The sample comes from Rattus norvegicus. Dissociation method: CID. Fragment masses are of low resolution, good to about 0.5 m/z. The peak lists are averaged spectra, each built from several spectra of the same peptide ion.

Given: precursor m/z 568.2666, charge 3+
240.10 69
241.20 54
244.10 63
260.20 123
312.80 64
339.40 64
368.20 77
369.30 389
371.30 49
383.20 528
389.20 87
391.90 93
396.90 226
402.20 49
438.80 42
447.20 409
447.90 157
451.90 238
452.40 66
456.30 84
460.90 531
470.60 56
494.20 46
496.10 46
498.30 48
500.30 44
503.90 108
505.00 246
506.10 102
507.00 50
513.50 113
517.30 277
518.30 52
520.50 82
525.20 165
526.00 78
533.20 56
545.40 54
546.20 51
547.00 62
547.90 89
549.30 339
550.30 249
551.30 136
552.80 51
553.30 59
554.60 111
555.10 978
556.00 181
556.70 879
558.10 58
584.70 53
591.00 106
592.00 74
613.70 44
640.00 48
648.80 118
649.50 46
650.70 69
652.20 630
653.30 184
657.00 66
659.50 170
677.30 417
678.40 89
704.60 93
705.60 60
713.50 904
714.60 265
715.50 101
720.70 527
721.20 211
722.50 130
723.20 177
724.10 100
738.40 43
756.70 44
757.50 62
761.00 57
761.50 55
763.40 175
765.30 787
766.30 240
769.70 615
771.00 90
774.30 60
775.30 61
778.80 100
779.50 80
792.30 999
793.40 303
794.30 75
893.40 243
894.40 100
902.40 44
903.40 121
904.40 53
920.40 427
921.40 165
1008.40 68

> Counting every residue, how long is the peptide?
13 residues.

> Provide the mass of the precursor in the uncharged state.
A neutral mass of 1701.778 Da follows from (m/z − 1.00728) × 3.

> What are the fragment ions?
260.20: y2+ +LK, 389.20: y3+ +E, 677.30: y5+ +C[Carbamidomethyl]Q, 792.30: y6+ +D, 396.90: y6++, 920.40: y7+ +Q, 460.90: y7++, 591.00: y9++ +FL, 659.50: y10++ +H, 723.20: y11++ +Q, 456.30: b7++, 722.50: b11++, 371.30: y3-H2O+, 500.30: y4-NH3+, 240.10: b2-H2O+, 368.20: b3-H2O+, 652.20: b5-H2O+, 383.20: b6-H2O++, 893.40: b7-H2O+, 447.20: b7-H2O++, 648.80: b10-H2O++, 713.50: b11-H2O++, 517.30: y4+ or y8++, 678.40: y5+ 13C, 793.40: y6+ 13C, 894.40: b7-H2O+ 13C, 921.40: y7+ 13C

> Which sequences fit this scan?
EQQHFLQDC[Carbamidomethyl]QELK
ID confidence: high, 99%

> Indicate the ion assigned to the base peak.
You are looking at y6+ at m/z 792.30, which corresponds to the last 6 residues (DCQELK), charge 1+.

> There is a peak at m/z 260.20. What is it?
The peak at m/z 260.20 is assigned to y2+, which represents the last 2 residues (LK), charge 1+.

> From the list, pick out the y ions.
y2, y3, y5, y6, y7, y9, y10 and y11.